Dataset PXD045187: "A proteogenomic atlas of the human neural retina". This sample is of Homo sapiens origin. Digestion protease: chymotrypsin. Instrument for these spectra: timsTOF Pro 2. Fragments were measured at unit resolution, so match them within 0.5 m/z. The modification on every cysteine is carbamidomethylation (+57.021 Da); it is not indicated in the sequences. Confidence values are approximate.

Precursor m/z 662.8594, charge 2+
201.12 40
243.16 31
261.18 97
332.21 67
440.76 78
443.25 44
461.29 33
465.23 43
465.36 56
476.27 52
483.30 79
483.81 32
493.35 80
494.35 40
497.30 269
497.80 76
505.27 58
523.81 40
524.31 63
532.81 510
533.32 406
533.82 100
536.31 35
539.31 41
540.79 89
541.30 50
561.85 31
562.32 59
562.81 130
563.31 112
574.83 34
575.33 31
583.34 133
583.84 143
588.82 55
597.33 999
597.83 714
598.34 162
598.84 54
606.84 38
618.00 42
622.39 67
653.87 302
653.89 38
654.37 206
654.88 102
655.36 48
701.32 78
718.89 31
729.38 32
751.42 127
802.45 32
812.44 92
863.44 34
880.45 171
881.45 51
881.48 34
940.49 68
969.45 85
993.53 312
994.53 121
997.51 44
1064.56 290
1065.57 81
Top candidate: KKVHEEEIAEL
P(correct): 99%
Molecular formula: C58H97N15O20
Calculated mass: 1323.7034 Da
Mass error: +0.6 ppm
Explained intensity: 49%
Bond coverage: 8 of 10
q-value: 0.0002
What each peak is: 243.16 (y2-H2O); 261.18 (y2); 332.21 (y3); 465.36 (a4); 476.27 (b4-NH3); 493.35 (b4); 497.30 (b8++); 532.81 (b9++); 597.33 (b10++); 622.39 (b5); 653.87 (precursor-H2O++); 751.42 (b6); 863.44 (b7-NH3); 880.45 (b7); 881.45 (b7 M+1); 969.45 (y8); 993.53 (b8); 994.53 (b8 M+1); 1064.56 (b9); 1065.57 (b9 M+1)